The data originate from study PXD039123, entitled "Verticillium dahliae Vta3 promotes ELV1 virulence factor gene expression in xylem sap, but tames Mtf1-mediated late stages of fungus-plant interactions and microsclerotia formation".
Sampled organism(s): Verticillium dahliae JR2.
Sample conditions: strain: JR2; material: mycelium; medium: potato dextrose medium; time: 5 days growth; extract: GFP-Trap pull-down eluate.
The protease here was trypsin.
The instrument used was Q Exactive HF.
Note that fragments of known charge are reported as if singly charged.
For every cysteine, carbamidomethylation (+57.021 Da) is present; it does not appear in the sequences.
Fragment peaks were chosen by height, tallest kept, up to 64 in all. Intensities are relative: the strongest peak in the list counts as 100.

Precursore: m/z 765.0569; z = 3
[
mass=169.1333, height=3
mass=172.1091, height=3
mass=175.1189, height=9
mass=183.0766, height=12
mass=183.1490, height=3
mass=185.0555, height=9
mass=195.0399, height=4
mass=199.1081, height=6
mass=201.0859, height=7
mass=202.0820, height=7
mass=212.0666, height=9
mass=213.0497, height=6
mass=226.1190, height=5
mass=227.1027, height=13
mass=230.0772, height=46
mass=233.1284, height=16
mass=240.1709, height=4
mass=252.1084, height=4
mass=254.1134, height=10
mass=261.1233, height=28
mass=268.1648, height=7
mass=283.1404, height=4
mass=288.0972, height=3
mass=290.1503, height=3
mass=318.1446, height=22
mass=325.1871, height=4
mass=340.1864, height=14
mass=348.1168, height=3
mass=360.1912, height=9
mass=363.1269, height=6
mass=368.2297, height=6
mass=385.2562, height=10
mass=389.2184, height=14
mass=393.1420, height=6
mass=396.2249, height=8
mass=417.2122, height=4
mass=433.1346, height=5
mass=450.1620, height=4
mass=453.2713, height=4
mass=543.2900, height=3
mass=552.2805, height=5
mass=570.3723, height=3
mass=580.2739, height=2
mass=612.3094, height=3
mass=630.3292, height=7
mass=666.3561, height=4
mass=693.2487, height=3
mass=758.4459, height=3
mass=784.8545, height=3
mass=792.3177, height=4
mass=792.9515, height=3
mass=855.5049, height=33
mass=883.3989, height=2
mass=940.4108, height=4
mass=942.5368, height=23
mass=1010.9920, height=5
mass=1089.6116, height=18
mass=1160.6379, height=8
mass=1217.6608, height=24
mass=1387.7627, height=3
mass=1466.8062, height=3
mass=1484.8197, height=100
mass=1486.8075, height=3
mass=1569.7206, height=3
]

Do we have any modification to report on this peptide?
The answer is no.

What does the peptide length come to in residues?
A total of 22 residues.

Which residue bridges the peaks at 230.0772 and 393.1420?
Taking the difference yields 163.0648, in agreement with tyrosine (Y), residue mass 163.0633.

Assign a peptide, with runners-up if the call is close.
DNYGPYVPGIGAFSPSTGKPIR - confident

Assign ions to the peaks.
y1 175.1189, y3 385.2562, y5 570.3723, y7 758.4459, y8 855.5049, y9 942.5368, y10 1089.6116, y11 1160.6379, y12 1217.6608, y14 1387.7627, y15 1484.8197, b2 230.0772, b3 393.1420, b4 450.1620, y3-NH3 368.2297, y15-H2O 1466.8062, b2-H2O 212.0666, b2-NH3 213.0497, b4-NH3 433.1346, b6-NH3 693.2487, b7-NH3 792.3177, a2 202.0820, int. PY-CO 233.1284, int. PY 261.1233, int. PGI 268.1648, int. YGP 318.1446, int. PGIG 325.1871, int. PYV 360.1912, int. IGAF 389.2184, int. PGIGA 396.2249, int. GPYV 417.2122, int. PGIGAF 543.2900

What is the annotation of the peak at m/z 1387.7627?
The peak at m/z 1387.7627 is assigned to y14, which represents the last 14 residues (GIGAFSPSTGKPIR), charge 1+.